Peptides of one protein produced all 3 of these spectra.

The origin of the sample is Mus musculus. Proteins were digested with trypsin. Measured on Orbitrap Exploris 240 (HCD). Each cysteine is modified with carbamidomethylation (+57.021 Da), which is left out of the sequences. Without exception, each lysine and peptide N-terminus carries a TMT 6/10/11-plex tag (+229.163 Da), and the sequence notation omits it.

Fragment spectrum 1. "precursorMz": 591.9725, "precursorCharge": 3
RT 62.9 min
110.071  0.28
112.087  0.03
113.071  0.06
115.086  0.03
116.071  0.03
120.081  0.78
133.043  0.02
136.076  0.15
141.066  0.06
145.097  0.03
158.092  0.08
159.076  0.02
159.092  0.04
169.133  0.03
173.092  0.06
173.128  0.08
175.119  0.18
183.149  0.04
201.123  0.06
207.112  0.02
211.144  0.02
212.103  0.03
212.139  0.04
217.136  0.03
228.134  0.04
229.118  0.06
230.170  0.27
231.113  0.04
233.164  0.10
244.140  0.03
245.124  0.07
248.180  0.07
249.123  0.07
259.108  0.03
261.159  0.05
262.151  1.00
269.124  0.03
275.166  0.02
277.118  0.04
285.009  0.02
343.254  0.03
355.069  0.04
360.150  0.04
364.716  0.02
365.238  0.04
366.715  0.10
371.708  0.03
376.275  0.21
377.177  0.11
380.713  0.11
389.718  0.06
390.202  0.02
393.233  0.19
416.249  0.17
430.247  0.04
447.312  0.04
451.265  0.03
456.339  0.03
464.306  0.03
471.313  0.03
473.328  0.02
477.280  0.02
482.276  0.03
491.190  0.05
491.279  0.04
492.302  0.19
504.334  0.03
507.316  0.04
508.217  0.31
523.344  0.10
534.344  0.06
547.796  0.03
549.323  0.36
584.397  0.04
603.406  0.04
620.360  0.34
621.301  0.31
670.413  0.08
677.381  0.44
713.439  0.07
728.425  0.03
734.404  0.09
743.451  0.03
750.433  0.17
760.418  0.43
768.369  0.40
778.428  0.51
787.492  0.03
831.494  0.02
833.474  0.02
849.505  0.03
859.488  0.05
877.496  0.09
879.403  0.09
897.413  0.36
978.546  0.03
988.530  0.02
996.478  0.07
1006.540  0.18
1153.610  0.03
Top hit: YVGAGTVEFIMDSR
Confidence: confident, 99%
Annotation:
imm R-NH3 112.087
imm F 120.081
imm Y 136.076
internal GT-H2O 141.066
y1-NH3 158.092
internal GT 159.076
internal TV-CO 173.128
y1 175.119
internal TV 201.123
internal VGA 228.134
internal VE 229.118
whole tag 230.170
internal FI-CO 233.164
y2-H2O 244.140
y2-NH3 245.124
internal EF-CO 249.123
internal EF-H2O 259.108
internal FI 261.159
y2 262.151
internal EF 277.118
y3-NH3 360.150
a1 365.238
y3 377.177
internal EFI 390.202
b1 393.233
a2 464.306
y4-NH3 491.190
b2 492.302
y4 508.217
b3 549.323
b4 620.360
y5 621.301
b5 677.381
a6 750.433
b6-H2O 760.418
y6 768.369
b6 778.428
a7 849.505
b7-H2O 859.488
b7 877.496
y7-H2O 879.403
y7 897.413
a8 978.546
b8-H2O 988.530
y8 996.478
b8 1006.540
b9 1153.610

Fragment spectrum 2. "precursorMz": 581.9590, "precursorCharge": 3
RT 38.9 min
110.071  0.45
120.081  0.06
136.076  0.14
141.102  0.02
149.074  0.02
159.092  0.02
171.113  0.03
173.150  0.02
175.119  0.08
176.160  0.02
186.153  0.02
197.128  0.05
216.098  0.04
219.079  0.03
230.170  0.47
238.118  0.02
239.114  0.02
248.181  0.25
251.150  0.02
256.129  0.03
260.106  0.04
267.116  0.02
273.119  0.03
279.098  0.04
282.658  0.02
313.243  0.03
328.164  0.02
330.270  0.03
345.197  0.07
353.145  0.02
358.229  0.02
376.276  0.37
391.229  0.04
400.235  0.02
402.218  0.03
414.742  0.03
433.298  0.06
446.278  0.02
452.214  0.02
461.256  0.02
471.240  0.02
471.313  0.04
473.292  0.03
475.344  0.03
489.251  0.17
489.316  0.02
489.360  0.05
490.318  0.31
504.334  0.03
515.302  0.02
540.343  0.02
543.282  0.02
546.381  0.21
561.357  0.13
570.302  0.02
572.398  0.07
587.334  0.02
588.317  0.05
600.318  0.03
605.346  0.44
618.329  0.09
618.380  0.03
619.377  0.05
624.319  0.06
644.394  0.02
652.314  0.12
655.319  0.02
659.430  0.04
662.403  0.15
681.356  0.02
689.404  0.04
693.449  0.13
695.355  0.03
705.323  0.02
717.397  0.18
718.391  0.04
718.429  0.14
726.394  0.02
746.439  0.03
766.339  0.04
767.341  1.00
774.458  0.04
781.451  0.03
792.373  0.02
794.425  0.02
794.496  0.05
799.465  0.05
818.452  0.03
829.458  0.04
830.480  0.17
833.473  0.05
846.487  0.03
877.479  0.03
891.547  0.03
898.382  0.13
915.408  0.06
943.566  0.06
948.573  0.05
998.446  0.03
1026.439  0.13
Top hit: DGSYDMQIDNK
Confidence: confident, 99%
Annotation:
imm Y 136.076
whole tag 230.170
internal MQ 260.106
internal YD 279.098
b1 345.197
y1 376.276
b2 402.218
y5-H2O^2 414.742
a3 461.256
b3-H2O 471.240
y2-NH3 473.292
b3 489.251
y2 490.318
y3-H2O 587.334
y3-NH3 588.317
y3 605.346
a4 624.319
b4 652.314
y4 718.429
b5 767.341
y5-NH3 829.458
y5 846.487
b6 898.382
a7 998.446
b7 1026.439

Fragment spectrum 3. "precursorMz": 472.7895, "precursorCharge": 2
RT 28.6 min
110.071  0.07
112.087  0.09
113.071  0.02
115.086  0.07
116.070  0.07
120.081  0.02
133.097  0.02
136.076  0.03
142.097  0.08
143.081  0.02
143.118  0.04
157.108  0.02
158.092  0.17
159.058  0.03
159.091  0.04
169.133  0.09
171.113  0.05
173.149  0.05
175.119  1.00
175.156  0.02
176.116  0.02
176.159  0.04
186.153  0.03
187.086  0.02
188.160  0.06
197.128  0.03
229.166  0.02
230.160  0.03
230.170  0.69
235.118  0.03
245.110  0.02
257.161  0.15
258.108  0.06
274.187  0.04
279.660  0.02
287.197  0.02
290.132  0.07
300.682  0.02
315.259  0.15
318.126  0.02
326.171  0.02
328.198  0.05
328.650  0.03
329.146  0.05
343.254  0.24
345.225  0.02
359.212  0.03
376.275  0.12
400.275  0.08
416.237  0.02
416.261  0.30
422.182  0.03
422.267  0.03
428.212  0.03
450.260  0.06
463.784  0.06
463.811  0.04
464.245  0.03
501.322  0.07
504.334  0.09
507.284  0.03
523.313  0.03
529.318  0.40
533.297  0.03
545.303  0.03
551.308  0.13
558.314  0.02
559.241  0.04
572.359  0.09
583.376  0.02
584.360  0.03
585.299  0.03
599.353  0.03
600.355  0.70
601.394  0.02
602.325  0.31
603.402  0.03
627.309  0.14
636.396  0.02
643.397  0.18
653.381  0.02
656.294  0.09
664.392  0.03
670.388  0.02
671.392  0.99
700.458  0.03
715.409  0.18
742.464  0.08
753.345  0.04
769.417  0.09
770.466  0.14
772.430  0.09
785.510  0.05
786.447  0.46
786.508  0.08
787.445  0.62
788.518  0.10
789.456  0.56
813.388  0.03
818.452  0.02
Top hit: LGEAAVR
Confidence: confident, 99%
Annotation:
imm R-NH3 112.087
internal AA-CO 115.086
internal AA 143.081
internal AV-CO 143.118
y1-H2O 157.108
y1-NH3 158.092
internal AV 171.113
y1 175.119
whole tag 230.170
y2-NH3 257.161
internal GEA 258.108
y2 274.187
a1 315.259
y3-NH3 328.198
internal GEAA 329.146
b1 343.254
y3 345.225
b2 400.275
y4 416.261
prec-H2O^2 463.784
a3 501.322
b3 529.318
y5 545.303
a4 572.359
y6-NH3 585.299
b4 600.355
y6 602.325
a5 643.397
b5-H2O 653.381
b5 671.392
a6 742.464
b6 770.466

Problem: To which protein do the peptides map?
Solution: Methylcrotonoyl-CoA carboxylase subunit alpha, mitochondrial (Mccc1, Q99MR8).

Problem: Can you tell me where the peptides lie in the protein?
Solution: LGEAAVR (298-304), YVGAGTVEFIMDSR (311-324), DGSYDMQIDNK (567-577).

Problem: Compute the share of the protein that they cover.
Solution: They cover 4% of the protein, 32 of its 717 residues.